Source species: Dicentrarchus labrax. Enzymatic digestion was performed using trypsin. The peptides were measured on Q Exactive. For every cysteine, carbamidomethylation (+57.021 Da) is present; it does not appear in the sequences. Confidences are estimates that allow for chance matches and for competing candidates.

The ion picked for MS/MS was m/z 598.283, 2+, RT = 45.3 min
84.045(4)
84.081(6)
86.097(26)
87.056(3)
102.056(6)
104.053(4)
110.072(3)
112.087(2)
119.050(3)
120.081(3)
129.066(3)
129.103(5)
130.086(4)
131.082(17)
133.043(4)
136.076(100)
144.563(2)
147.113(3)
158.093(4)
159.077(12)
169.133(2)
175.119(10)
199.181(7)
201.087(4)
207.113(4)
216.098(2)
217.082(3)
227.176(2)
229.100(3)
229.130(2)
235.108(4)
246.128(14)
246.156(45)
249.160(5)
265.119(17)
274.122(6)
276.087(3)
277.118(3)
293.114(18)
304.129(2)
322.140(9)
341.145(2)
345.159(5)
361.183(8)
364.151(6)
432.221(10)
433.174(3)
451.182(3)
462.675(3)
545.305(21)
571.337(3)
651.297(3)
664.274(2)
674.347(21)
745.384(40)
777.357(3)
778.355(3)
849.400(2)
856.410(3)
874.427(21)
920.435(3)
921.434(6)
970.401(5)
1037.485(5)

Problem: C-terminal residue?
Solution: Arginine, written R.

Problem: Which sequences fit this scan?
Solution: SAYEAELADAR, near certain, 99%

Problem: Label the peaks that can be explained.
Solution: 136.08 imm Y | 246.16 y2 | 745.38 y7 | 86.10 imm L/I | 674.35 y6 | 545.31 y5 | 874.43 y8 | 293.11 internal YE | 131.08 a2 | 265.12 internal YE-CO | 159.08 b2 | 432.22 y4 | 175.12 y1 | 322.14 b3 | 361.18 y3 | 364.15 internal AYE | 102.06 imm E | 1037.49 y9 | 235.11 internal AY | 201.09 internal EA | 158.09 y1-NH3 | 84.05 imm E-H2O | 207.11 internal AY-CO | 433.17 b4-H2O | 856.41 y8-H2O | 451.18 b4 | 112.09 imm R-NH3 | 229.13 y2-NH3 | 304.13 b3-H2O

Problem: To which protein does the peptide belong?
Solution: Lamin A/C (LOC127367327, A0A8C4EMZ1), residues 75 to 85.

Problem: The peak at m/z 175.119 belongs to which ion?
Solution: The identity of the m/z 175.119 peak is y1: the last residue (R), charge 1+.

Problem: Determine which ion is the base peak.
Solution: Peak m/z 136.076 -> imm Y: the immonium ion of tyrosine.